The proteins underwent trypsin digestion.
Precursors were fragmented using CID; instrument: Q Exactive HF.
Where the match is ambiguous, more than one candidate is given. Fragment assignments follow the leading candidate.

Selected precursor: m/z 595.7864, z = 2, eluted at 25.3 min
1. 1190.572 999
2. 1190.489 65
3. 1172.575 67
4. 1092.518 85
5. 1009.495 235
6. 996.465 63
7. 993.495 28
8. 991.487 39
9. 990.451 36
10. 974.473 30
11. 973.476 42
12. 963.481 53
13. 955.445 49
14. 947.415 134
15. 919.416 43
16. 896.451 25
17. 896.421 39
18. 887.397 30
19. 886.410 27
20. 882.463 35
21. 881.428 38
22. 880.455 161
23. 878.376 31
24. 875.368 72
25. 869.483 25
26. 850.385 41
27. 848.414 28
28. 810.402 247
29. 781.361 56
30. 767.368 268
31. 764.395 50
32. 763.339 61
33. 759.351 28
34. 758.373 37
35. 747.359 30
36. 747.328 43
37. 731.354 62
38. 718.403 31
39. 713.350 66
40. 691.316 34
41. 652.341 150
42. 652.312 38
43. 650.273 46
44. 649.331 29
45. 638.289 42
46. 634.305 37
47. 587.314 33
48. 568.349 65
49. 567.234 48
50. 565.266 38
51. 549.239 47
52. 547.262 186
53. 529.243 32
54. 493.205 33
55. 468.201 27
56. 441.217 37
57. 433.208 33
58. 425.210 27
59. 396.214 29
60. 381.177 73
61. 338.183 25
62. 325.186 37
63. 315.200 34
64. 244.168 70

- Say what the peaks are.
  y2 +PK (244.168), y3 +A (315.200), y7 (713.350), y8 +P (810.402), y9 +A (881.428), y9++ (441.217), y10 +D (996.465), y11++ +P (547.262), b4 (381.177), b8 (747.328), b10 +EA (947.415), a10 (919.416), precursor (1190.572)

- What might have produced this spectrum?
  1. PPDAPGPDEAPK | very high

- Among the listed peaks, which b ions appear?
  b4, b8 and b10.

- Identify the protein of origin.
  Neurabin-2 (Ppp1r9b, Q6R891), residues 32 to 43.